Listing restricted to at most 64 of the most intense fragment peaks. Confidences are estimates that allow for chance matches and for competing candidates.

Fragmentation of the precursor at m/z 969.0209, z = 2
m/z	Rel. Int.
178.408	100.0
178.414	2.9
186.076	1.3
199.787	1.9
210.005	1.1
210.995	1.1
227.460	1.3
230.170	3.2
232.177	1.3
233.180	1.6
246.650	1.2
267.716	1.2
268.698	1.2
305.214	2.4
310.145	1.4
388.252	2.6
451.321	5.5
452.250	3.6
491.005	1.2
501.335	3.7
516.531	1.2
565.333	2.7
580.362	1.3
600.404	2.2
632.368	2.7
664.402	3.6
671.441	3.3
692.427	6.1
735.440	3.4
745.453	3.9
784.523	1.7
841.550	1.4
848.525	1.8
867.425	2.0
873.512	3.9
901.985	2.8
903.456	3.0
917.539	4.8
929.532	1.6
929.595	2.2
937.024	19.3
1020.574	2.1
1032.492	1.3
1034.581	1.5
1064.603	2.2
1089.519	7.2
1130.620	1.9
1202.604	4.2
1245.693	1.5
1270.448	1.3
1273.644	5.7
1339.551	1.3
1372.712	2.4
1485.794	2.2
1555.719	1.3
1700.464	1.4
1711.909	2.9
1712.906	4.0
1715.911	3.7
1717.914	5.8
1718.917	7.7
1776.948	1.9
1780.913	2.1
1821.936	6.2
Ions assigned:
tag ion	305.21
y1+	451.32
b1+	452.25
b2-CH4SO+	501.34
b2+	565.33
y2+	580.36
b3-CH4SO+	600.40
b3+	664.40
b4-CH4SO+	671.44
b4+	735.44
b5-CH4SO+	784.52
b6-CH4SO+	841.55
b5+	848.53
y4+	903.46
prec-CH4SO++	937.02
y5+	1032.49
b7+	1034.58
y6+	1089.52
b8-CH4SO+	1130.62
y7+	1202.60
y8+	1273.64
y9+	1372.71
y10+	1485.79
Possible peptides: {"[TMTpro]-M[Oxidation]LVALGEC[Carbamidomethyl]YEK[TMTpro]": "99%"}
Modified residues: a TMTpro tag on the N-terminus, oxidation on M1, carbamidomethylation on C8 and a TMTpro tag on K11 | Monoisotopic mass: 1936.0295 Da | Intensity explained: 30% | Backbone bonds with an ion: 9 of 10 | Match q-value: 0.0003 | Protein's organism: Homo sapiens

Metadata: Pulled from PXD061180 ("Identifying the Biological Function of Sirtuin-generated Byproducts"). Sample from Homo sapiens. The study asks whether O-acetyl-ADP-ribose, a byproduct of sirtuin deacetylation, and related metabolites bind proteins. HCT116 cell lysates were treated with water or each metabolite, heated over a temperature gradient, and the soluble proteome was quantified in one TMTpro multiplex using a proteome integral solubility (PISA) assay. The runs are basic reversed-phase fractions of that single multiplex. Conditions of this sample: strain: HCT116; material: cell lysate; extract: soluble fraction after 48-58 °C heat gradient; multiplexed treatments: water control, O-acetyl-ADP-ribose, ADP-ribose, nicotinamide, NAD, AMP (1 mM each). Digestion enzyme: trypsin. For these measurements the instrument was Orbitrap Fusion Lumos and fragmentation was done by HCD.